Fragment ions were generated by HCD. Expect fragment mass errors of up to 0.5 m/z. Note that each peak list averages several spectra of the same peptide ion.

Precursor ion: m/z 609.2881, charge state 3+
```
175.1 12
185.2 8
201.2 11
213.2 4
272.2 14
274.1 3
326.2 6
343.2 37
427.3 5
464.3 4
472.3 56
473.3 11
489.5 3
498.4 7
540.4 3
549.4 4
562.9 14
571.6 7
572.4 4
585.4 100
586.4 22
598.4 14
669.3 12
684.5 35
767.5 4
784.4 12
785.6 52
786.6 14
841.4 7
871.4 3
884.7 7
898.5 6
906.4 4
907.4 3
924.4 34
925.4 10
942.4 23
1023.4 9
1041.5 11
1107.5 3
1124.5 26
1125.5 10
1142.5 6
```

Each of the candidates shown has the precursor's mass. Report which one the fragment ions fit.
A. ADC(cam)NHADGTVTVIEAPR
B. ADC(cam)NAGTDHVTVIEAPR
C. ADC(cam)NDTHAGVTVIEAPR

A, sequence ADC(cam)NHADGTVTVIEAPR. Matched b and y ion counts: 16 for A, 12 for B and 12 for C.

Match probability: 0.99
Assignments: [(175.1, "y1"), (272.2, "y2"), (343.2, "y3"), (472.3, "y4"), (585.4, "y5"), (684.5, "y6"), (785.6, "y7"), (884.7, "y8"), (598.4, "b5"), (669.3, "b6"), (784.4, "b7"), (841.4, "b8"), (942.4, "b9"), (1041.5, "b10"), (1142.5, "b11"), (326.2, "y3-NH3"), (924.4, "b9-H2O"), (1023.4, "b10-H2O"), (1124.5, "b11-H2O"), (562.9, "b11-H2O^2+"), (473.3, "y4 iso1"), (586.4, "y5 iso1"), (786.6, "y7 iso1"), (925.4, "b9-H2O iso1"), (1125.5, "b11-H2O iso1")]